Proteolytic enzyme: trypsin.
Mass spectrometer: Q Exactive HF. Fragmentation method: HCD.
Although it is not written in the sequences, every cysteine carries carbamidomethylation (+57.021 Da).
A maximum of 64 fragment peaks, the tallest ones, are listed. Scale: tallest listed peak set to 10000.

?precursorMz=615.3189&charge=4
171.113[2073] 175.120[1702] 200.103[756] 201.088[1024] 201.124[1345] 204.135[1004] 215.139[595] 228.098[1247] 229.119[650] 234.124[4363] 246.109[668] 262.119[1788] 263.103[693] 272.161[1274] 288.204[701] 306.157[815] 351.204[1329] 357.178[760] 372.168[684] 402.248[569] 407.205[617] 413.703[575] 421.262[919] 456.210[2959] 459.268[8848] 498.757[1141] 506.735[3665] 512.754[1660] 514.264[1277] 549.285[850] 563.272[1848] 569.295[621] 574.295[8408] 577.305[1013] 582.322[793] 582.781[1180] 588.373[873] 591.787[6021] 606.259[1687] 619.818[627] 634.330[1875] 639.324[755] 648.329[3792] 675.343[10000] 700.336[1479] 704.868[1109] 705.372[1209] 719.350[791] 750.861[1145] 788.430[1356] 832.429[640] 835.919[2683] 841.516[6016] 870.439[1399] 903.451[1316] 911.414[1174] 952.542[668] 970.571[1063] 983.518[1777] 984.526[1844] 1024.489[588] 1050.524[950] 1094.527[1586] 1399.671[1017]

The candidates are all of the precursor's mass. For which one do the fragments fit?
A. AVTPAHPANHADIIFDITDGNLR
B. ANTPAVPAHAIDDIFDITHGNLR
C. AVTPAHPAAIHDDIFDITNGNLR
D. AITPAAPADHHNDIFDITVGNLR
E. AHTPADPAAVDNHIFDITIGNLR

AVTPAHPANHADIIFDITDGNLR, labeled A. Count of matched b and y ions: 17 for A, 4 for B, 9 for C, 4 for D and 5 for E.

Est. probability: 99%
Labelled peaks:
* 675.343 = y(6)+
* 459.268 = y(4)+
* 574.295 = y(5)+
* 591.787 = b(12)++
* 648.329 = b(13)++
* 835.919 = b(16)++
* 171.113 = b(2)+
* 175.120 = y(1)+
* 606.259 = internal PANHAD
* 788.430 = y(7)+
* 201.124 = internal VT
* 351.204 = b(4)-H2O+
* 903.451 = y(8)+
* 272.161 = b(3)+
* 705.372 = b(14)++ isotope
* 582.781 = b(12)-H2O++
* 498.757 = b(10)++
* 704.868 = b(14)++
* 577.305 = b(6)+
* 1050.524 = y(9)+
* 306.157 = internal PAH
* 639.324 = b(13)-H2O++
* 288.204 = y(2)+
* 263.103 = internal FD
* 229.119 = internal DI
* 407.205 = internal TPAH
* 215.139 = internal IT
* 402.248 = y(3)+